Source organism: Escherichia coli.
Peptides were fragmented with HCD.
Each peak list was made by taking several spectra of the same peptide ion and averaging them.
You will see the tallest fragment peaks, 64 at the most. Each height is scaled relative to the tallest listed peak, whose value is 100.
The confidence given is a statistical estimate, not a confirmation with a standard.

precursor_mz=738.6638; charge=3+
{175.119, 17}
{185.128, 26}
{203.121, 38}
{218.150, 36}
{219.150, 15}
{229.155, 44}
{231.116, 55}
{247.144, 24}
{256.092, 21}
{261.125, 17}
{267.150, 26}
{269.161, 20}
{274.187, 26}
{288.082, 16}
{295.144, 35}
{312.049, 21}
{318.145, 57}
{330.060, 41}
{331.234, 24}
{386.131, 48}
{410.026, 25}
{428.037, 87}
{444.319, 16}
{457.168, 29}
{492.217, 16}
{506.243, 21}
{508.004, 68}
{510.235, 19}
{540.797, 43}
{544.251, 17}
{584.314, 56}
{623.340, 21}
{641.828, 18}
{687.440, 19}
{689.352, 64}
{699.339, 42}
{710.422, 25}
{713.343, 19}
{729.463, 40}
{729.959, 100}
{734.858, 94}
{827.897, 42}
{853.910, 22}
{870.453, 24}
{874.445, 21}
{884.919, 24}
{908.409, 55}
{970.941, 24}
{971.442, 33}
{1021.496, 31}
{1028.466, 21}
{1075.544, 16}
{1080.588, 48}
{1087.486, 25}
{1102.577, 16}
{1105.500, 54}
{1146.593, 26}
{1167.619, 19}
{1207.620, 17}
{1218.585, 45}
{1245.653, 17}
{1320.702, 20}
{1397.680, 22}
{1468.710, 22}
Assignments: 218.150: y2 +AK; 331.234: y3 +L; 444.319: y4 +I; 710.422: y6 +HE; 870.453: y7 +C(+57.02); 1080.588: y9 +PL; 540.797: y9++; 1167.619: y10 +S; 584.314: y10++; 641.828: y11++ +D; 1397.680: y12 +D; 699.339: y12++; 1468.710: y13 +A; 734.858: y13++; 827.897: y14++ +W; 884.919: y15++ +N; 970.941: y17++ +GD; 1028.466: y18++ +D; 256.092: b3-H2O; 288.082: DGD internal; 971.442: y17++ isotope
Likeliest peptide: ASDGDNWADDSPLC(+57.02)HEILAK
Confidence: very strong
Modifications: carbamidomethylation on C14
Calculated mass: 2212.9695 Da
Bonds covered: 14 of 19
From protein: UPF0229 protein YeaH (yeaH, P76235)
Position in protein: 344-363
Order not shown by the fragments: A1-S2, G4-D5, P12-L13, H15-E16, A19-K20